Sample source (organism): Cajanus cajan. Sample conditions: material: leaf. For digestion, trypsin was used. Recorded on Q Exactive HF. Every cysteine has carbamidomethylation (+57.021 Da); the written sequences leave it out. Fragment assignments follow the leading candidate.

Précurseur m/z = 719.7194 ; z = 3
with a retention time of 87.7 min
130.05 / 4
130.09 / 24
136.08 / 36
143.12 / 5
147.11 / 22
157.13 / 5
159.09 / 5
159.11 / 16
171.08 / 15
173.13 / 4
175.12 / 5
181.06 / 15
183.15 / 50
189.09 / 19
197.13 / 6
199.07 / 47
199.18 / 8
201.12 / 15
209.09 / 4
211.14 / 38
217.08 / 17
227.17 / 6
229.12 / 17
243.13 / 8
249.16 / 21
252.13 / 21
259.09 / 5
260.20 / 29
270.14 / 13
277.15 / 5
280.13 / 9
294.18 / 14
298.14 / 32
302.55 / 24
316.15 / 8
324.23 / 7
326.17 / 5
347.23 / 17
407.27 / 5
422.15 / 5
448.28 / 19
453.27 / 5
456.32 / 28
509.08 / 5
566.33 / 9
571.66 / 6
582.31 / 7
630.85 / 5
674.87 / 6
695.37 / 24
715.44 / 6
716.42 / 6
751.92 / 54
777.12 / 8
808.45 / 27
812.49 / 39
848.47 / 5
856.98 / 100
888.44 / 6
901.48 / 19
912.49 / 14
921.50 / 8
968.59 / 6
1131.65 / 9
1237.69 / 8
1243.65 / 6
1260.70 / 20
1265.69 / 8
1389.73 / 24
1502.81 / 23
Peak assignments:
  147.11 y1
  260.20 y2
  347.23 y3
  448.28 y4
  715.44 y7
  812.49 y8
  968.59 y9
  1131.65 y10
  566.33 y10++
  1260.70 y11
  630.85 y11++
  1389.73 y12
  695.37 y12++
  1502.81 y13
  751.92 y13++
  808.45 y14++
  856.98 y15++
  921.50 y16++
  217.08 b2
  316.15 b3
  130.09 y1-NH3
  848.47 y15-NH3++
  912.49 y16-H2O++
  199.07 b2-H2O
  298.14 b3-H2O
  189.09 a2
  173.13 internal SL-CO
  183.15 internal PL-CO
  199.18 internal LL-CO
  201.12 internal SL
  211.14 internal PL
  227.17 internal LL
  229.12 internal VE
  243.13 internal LE
  252.13 internal PPG
  259.09 internal EE
  324.23 internal PLL
  326.17 internal VEP
  422.15 internal EEY
  453.27 internal EPLL
  582.31 internal PLLEE
  136.08 immonium Y
Proposed sequence: ESVEPLLEEYRPPGITSLK
Match confidence: 99%
Formula: C97H157N23O32 | Intensity explained: 75% | Bond coverage: 15 of 18 | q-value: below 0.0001 | Neutral mass: 2156.136 Da | Residues whose order the peaks leave open: E1-S2, P13-I15